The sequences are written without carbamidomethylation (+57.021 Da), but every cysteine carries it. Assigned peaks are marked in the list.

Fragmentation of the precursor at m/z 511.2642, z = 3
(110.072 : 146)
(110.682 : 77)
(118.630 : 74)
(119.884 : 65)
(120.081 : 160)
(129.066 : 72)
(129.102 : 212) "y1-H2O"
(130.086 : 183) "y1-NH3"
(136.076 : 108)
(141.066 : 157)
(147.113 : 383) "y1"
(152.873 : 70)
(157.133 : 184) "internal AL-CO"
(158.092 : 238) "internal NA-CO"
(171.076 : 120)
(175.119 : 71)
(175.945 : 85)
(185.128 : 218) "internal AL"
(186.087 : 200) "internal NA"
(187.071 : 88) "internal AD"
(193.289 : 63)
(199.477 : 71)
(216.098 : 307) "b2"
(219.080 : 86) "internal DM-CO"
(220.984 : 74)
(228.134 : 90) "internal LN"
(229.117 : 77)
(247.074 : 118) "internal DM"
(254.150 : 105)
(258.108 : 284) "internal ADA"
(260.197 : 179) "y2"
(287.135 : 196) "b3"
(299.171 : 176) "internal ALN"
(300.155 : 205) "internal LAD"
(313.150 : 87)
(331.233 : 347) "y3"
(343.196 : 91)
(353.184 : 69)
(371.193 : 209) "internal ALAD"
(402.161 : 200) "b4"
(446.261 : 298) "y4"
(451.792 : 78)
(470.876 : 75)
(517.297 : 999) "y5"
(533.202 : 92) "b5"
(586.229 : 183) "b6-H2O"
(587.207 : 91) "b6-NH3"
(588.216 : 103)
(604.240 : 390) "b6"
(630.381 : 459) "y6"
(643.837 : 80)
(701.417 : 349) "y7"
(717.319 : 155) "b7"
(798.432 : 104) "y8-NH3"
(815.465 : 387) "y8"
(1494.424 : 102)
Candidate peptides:
  TNADMALNALADALK	0.99
Matched intensity: 77%
Bonds covered: 13 of 14
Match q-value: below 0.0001
Neutral mass: 1530.771 Da

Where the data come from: The sample originates from Dicentrarchus labrax. Conditions of this sample: material: liver; time: 85 days of feeding. The protein sample was treated with trypsin for digestion. Mass spectrometer: Q Exactive.